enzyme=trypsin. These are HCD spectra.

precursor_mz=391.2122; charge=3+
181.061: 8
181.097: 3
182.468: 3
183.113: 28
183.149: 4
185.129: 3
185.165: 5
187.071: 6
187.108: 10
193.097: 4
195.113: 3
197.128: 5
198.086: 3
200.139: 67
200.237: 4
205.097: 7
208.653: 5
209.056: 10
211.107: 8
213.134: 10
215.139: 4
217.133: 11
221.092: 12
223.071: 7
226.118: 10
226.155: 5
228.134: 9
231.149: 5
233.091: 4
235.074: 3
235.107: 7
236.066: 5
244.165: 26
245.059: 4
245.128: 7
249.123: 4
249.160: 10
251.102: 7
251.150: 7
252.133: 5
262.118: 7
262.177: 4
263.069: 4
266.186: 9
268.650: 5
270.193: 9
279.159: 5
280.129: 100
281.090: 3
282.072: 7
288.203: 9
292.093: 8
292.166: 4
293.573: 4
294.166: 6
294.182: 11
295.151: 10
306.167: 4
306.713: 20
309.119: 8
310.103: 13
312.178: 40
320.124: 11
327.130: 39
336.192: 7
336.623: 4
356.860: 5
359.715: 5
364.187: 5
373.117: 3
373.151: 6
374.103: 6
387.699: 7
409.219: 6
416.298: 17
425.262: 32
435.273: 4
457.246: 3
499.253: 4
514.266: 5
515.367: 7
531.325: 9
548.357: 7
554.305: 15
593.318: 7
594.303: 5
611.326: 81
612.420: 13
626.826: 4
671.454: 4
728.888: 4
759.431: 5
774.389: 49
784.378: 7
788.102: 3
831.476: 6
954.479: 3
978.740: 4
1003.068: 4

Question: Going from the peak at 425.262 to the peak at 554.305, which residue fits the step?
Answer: The difference is 129.043, which corresponds to glutamate (E), residue mass 129.043.

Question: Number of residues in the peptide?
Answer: A total of 10 residues.

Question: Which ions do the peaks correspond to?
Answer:
y2 +HR	312.178
y3 +L	425.262
y3++	213.134
y4 +E	554.305
y5 +G	611.326
y5++	306.167
y6 +Y	774.389
y6++	387.699
b2 +NL	228.134
y2-H2O	294.166
y2-NH3	295.151
y4-H2O++	268.650
y5-H2O	593.318
y5-NH3	594.303
b2-NH3	211.107
a2	200.139

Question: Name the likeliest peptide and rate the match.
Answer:
#1 NLGLYGELHR (confidence 99%)